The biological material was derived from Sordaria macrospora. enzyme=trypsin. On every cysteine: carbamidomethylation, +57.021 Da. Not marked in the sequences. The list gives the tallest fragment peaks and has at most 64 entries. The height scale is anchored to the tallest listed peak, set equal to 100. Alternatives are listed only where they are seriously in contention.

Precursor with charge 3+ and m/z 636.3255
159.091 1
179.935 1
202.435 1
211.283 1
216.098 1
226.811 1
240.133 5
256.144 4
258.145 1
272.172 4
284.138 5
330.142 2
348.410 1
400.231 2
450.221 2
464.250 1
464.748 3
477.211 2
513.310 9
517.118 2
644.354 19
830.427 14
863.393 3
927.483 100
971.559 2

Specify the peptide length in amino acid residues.
Its length is 16 residues.

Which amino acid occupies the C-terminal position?
Arginine (R).

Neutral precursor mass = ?
(m/z − 1.00728) × 3 = 1905.955 Da.

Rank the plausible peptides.
GSIFSQNFVPWMLQPR [0.90]

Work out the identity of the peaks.
272.172 -> y2, 400.231 -> y3, 513.310 -> y4, 644.354 -> y5, 830.427 -> y6, 927.483 -> y7, 464.250 -> y7^2, 258.145 -> b3, 240.133 -> b3-H2O, 863.393 -> b8-H2O, 216.098 -> internal SQ, 256.144 -> internal PW-CO, 284.138 -> internal PW, 330.142 -> internal SQN, 477.211 -> internal FSQN, 159.091 -> immonium W

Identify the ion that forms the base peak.
The ion at m/z 927.483 is y7, corresponding to the last 7 residues (PWMLQPR), charge 1+.

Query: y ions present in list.
y2, y3, y4, y5, y6 and y7.

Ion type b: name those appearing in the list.
b3.

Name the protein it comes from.
Beta-hexosaminidase (SMACR_04610, A0A8S9A4X4), residues 79 to 94.